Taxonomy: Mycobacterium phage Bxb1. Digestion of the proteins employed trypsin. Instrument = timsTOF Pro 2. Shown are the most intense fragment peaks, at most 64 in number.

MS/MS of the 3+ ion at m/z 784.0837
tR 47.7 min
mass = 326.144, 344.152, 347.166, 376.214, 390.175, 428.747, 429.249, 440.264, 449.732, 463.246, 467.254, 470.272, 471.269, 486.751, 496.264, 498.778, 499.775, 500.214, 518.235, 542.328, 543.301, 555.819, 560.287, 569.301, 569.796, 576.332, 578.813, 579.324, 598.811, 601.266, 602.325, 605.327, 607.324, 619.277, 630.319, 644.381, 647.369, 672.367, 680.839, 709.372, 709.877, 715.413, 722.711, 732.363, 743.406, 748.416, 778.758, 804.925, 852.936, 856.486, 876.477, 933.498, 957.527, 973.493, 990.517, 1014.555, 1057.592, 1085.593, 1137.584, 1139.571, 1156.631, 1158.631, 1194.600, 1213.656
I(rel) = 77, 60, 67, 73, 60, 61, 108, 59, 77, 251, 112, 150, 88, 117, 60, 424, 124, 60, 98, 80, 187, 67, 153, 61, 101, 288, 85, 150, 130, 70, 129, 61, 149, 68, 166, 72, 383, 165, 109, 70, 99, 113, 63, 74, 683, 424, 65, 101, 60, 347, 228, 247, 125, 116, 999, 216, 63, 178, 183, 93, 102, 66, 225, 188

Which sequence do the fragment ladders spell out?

The uncharged mass of the precursor at m/z 784.0837 (3+) is 2349.229 Da.

y series | from C-terminus | start H2O + H+ (19.018):
y 376.214: +357.196 = an unresolved gap
y 463.246: +87.032 = S
y 576.332: +113.086 = L/I
y 647.369: +71.037 = A
y 748.416: +101.047 = T
y 876.477: +128.061 = Q
y 933.498: +57.021 = G
y 990.517: +57.019 = G
y 1137.584: +147.067 = F
y 1194.600: +57.016 = G
The last y ion falls 1155.64 short of MH+, which corresponds to an unresolved gap

b-ion ladder, read starting at the N-terminus, from a single proton (1.007):
b 467.254: +466.247 = an unresolved gap
b 630.319: +163.065 = Y
b 743.406: +113.087 = L/I
b 856.486: +113.080 = L/I
b 957.527: +101.041 = T
b 1014.555: +57.028 = G
b 1085.593: +71.038 = A
b 1156.631: +71.038 = A
b 1213.656: +57.025 = G

Together the steps give <466.247>YLLTGAAGFGGQTALS<357.196>, with each open stretch written as its mass. I and L are not distinguished.

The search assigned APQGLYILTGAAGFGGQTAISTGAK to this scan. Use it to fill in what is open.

- APQGL: calculated 466.254, observed 466.247
- TGAK: calculated 357.201, observed 357.196
Calculated mass 2349.233 Da; observed 2349.229 Da.

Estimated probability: 0.98
Assignments:
990.52 y11
743.41 b7
748.42 y8
647.37 y7
856.49 b8
576.33 y6
463.25 y5
933.50 y10
876.48 y9
1194.60 y13
1014.56 b10
1213.66 b13
1137.58 y12
1085.59 b11
630.32 b6
672.37 PQGLYI internal
560.29 y12-18^2
602.33 a6
957.53 b9
486.75 y11-18^2
973.49 y11-17
715.41 a7
467.25 b5
1156.63 b12
376.21 y4
1057.59 a11
569.30 y12^2
390.18 FGGQ internal
344.15 GGQT internal